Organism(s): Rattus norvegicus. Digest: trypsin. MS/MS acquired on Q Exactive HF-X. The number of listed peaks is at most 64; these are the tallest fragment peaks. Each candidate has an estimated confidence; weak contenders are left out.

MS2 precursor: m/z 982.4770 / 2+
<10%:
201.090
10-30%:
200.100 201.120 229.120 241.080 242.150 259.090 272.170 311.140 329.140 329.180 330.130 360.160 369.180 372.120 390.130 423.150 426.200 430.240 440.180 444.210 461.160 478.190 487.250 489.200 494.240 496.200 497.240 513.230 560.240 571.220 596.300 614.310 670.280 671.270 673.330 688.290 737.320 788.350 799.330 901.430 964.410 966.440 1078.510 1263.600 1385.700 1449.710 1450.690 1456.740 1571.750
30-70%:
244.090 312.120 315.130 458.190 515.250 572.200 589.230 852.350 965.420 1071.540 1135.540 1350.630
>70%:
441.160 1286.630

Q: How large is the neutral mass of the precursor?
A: Subtract 1.00728 from the m/z and multiply the result by 2: 1962.939 Da.

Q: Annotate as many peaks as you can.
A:
| m/z | ion |
|---|---|
| 494.240 | y4 |
| 737.320 | y6 +QD |
| 852.350 | y7 +D |
| 965.420 | y8 +I |
| 1078.510 | y9 +L |
| 1135.540 | y10 +G |
| 1263.600 | y11 +Q |
| 1350.630 | y12 +S |
| 1449.710 | y13 +V |
| 201.120 | b2 +SL |
| 329.180 | b3 +Q |
| 444.210 | b4 +D |
| 515.250 | b5 +A |
| 614.310 | b6 +V |
| 430.240 | y4-CH4SO |
| 673.330 | y6-CH4SO |
| 788.350 | y7-CH4SO |
| 901.430 | y8-CH4SO |
| 1071.540 | y10-CH4SO |
| 1286.630 | y12-CH4SO |
| 1385.700 | y13-CH4SO |
| 1456.740 | y14-CH4SO |
| 426.200 | b4-H2O |
| 497.240 | b5-H2O |
| 596.300 | b6-H2O |
| 487.250 | a5 |
| 315.130 | int. QDA |

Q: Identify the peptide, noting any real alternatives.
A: SLQDAVSQGLIDQDM[Oxidation]ATR
Match probability: 99%

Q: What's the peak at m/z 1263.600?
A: m/z 1263.600, ion y11, the last 11 residues (QGLIDQDMATR), charge 1+.